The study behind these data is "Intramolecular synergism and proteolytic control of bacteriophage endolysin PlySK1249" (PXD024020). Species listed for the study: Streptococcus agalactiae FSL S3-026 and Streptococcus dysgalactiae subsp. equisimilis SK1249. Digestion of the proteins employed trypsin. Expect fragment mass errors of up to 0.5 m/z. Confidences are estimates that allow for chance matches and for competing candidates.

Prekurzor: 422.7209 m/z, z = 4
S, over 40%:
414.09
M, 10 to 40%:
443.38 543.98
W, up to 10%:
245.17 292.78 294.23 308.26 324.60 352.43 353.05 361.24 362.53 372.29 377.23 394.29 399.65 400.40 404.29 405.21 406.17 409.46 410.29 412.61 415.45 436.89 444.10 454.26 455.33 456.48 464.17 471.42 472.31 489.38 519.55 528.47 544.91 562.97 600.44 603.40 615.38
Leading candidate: GSHYGIQEVDIQTLK
Assignment confidence: fairly high, 90%
Modifications: none | Chemical formula: C74H118N20O25 | Mass error: -1.9 ppm | Intensity explained: 14% | Backbone bonds with an ion: 5 of 14 | Order not shown by the fragments: G1-I6, E8-D10, T13-K15
Explained peaks: {"y3": 361.24, "y4": 489.38, "b6": 615.38, "b7²⁺": 372.29, "b10²⁺": 543.98}